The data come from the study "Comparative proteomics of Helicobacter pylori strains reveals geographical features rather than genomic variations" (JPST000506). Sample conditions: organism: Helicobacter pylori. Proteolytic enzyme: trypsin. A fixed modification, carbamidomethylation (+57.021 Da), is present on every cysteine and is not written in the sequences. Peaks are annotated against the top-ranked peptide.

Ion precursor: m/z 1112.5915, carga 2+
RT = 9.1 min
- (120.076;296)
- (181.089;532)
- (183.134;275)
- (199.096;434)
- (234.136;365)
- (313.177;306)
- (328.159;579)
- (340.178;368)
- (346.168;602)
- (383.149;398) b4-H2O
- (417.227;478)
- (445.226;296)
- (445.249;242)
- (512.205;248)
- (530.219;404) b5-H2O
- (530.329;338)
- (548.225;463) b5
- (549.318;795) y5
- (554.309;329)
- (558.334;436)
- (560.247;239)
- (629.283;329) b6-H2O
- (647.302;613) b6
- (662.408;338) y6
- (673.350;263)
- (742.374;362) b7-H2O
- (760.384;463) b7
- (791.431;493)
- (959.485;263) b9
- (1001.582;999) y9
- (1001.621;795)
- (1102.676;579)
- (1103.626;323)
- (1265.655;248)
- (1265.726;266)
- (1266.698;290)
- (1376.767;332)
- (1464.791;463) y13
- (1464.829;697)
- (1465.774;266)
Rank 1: SDPTFVLAQYTPIEITLTSK - 90%
Modifications: none
Calculated mass: 2223.1675 Da
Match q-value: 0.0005
Order taken from the database: S1-F5, A8-Q9, Y10-T11, P12-E14, T16-K20